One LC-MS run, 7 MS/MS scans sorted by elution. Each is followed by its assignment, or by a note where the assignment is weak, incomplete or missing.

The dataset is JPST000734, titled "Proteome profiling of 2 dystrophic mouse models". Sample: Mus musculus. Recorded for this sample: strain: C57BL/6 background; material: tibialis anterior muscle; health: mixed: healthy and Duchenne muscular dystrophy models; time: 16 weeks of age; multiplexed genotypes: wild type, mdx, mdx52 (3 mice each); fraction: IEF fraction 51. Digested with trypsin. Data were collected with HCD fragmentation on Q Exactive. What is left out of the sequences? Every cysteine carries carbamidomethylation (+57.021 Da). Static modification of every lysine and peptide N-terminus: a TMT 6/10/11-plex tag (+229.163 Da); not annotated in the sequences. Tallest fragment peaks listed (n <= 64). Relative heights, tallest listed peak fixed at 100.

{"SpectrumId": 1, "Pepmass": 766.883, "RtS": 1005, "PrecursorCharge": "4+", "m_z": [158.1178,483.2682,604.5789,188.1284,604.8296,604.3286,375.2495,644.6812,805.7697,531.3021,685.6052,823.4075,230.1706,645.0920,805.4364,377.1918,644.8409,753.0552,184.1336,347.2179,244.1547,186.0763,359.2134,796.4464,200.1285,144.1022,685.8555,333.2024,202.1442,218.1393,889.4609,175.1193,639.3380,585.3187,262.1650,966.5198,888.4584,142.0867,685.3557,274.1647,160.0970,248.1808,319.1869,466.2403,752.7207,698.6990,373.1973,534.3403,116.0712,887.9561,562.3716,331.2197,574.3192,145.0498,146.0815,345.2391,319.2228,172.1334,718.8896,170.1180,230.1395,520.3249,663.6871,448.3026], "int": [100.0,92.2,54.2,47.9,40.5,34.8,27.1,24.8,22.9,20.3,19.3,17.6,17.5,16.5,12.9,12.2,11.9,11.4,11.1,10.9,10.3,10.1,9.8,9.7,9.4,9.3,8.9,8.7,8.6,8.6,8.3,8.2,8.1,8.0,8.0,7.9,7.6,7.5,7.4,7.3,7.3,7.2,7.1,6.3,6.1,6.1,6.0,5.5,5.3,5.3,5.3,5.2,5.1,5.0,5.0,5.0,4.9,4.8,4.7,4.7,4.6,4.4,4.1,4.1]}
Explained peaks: no assignments
Call: not identified

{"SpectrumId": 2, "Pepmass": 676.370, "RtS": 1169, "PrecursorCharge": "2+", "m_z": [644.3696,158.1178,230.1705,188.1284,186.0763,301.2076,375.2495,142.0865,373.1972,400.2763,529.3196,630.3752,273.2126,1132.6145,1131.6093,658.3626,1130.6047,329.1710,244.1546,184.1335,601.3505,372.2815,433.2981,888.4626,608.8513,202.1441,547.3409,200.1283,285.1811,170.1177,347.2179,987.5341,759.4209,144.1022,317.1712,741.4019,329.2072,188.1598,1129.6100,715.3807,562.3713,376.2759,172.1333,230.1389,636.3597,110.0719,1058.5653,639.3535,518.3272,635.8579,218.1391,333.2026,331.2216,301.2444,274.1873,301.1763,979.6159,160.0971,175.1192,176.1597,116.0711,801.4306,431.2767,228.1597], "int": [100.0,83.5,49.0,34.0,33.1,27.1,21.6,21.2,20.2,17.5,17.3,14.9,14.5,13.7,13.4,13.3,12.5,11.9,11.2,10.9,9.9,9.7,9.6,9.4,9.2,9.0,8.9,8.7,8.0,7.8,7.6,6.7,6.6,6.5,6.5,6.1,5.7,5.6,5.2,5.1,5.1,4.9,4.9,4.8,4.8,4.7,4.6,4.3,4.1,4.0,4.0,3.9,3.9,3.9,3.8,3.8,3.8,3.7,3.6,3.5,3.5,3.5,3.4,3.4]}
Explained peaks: y1 at 376.2759 | y2 at 433.2981 | y3 at 547.3409 | b1 at 301.2076 | b2 at 400.2763 | b3 at 529.3196 | b4 at 658.3626 | y4-CH4SO at 630.3752 | y5-CH4SO at 759.4209 | y6-CH4SO at 888.4626 | y7-CH4SO at 987.5341 | b5-CH4SO at 741.4019 | a1 at 273.2126 | a2 at 372.2815 | p-CH4SO^2+ at 644.3696 | tag ion at 230.1705
Call: AVEEM(ox)NGK 0.90
Modifications: oxidation on M5
Molecular formula: C51[13C]8H100N12[15N]2O19S
Explained intensity: 40%
Backbone bonds with an ion: 7 of 7

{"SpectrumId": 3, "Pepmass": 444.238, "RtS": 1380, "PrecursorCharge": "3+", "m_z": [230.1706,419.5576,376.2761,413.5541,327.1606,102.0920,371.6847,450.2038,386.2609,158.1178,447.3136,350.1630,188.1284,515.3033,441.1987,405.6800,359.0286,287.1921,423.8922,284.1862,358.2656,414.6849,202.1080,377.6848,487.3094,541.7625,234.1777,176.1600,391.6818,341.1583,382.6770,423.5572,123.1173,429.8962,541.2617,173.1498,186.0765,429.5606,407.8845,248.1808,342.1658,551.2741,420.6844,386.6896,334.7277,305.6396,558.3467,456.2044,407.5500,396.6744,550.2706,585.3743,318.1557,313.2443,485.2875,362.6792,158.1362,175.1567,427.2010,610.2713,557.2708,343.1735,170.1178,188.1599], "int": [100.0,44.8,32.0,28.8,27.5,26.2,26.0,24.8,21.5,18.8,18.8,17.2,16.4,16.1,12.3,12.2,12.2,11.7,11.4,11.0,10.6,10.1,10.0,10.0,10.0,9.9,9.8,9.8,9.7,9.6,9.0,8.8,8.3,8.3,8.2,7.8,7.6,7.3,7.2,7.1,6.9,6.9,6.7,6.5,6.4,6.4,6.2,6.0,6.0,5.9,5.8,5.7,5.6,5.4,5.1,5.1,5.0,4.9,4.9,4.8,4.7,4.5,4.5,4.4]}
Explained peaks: no assignments
Call: no peptide assigned

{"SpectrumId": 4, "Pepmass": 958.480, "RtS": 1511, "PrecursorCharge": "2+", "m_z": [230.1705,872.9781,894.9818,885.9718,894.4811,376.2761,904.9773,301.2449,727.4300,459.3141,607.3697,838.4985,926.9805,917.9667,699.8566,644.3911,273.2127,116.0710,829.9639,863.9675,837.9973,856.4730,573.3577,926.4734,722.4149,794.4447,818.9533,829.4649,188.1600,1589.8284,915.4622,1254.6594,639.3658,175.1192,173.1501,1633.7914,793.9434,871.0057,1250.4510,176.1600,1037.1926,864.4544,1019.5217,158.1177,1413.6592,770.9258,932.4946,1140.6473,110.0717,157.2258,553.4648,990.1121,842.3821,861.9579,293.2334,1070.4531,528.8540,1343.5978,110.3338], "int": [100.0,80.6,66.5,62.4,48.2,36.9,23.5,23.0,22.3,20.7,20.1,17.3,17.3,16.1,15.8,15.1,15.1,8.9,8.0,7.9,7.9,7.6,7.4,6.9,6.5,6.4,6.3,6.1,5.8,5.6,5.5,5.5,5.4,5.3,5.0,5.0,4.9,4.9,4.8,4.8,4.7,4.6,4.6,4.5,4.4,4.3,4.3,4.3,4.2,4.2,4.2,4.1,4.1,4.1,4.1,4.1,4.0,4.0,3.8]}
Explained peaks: no assignments
Call: not identified

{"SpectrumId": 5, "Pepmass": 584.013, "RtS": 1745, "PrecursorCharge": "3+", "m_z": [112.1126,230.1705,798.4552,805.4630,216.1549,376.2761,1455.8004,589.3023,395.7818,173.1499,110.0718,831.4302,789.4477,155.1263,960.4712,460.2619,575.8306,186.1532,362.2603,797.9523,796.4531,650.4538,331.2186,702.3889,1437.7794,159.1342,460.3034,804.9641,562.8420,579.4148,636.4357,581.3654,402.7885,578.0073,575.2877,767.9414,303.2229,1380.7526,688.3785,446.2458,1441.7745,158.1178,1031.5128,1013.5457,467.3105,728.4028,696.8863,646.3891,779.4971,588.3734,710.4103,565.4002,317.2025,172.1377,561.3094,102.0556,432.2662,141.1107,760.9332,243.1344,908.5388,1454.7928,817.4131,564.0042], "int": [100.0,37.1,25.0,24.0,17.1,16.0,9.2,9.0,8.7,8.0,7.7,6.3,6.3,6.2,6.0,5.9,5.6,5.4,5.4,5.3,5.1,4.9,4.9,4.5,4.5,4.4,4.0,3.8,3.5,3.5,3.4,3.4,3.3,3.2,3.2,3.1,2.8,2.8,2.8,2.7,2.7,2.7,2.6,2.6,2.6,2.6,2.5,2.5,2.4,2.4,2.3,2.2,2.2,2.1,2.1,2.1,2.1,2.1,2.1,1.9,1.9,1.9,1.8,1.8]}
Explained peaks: y1 at 376.2761 | y3^2+ at 402.7885 | y4^2+ at 467.3105 | y6^2+ at 588.3734 | y8^2+ at 710.4103 | b1 at 331.2186 | b2 at 460.2619 | b3 at 575.2877 | b4 at 688.3785 | b5 at 817.4131 | a1 at 303.2229 | a2 at 432.2662 | p-H2O^3+ at 578.0073 | imm E at 102.0556 | tag ion at 230.1705
Call: TEDLEEAKK 0.90
Modifications: only the fixed ones
Molecular formula: C68[13C]12H135N14[15N]3O25
Explained intensity: 21%
Backbone bonds with an ion: 7 of 8
Species: Mus musculus

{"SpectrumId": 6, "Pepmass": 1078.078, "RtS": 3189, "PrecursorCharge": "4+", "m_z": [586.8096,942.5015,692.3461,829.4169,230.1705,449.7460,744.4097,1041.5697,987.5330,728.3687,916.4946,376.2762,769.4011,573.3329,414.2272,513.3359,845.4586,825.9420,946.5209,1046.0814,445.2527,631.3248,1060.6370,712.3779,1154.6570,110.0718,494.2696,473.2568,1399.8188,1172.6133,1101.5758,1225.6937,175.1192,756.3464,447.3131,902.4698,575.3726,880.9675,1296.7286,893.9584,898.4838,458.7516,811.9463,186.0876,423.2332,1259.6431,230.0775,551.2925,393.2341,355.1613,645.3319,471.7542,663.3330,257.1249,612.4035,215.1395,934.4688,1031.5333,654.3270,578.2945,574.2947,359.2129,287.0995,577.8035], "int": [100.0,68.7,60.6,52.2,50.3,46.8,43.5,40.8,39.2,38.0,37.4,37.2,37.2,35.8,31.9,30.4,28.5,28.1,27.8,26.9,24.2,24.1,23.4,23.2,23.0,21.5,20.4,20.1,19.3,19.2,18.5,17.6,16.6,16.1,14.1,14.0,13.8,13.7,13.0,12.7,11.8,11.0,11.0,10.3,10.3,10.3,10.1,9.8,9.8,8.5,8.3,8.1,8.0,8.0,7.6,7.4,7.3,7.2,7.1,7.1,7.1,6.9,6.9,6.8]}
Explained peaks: y1 at 376.2762 | y2 at 513.3359 | y3 at 612.4035 | y16^2+ at 946.5209 | b2 at 473.2568 | b6^2+ at 573.3329 | b8^2+ at 712.3779 | b9^2+ at 769.4011 | b10^2+ at 825.9420 | imm H at 110.0718 | tag ion at 230.1705
Call: QDSKLDYDNIPTVVFSHPPIGTVGLTEDEAVHK 0.90
Modifications: only the fixed ones
Molecular formula: C185[13C]12H309N44[15N]3O60
Explained intensity: 22%
Backbone bonds with an ion: 9 of 32
Species: Mus musculus

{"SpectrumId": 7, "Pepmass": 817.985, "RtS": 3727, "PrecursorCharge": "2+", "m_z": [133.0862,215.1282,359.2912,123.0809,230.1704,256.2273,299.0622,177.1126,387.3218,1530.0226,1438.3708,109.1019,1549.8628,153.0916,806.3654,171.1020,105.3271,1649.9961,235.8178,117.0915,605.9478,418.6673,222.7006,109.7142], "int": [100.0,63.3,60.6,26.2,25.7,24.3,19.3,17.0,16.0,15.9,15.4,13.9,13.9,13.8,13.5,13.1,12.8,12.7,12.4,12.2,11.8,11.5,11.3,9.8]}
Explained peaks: no assignments
Call: unidentified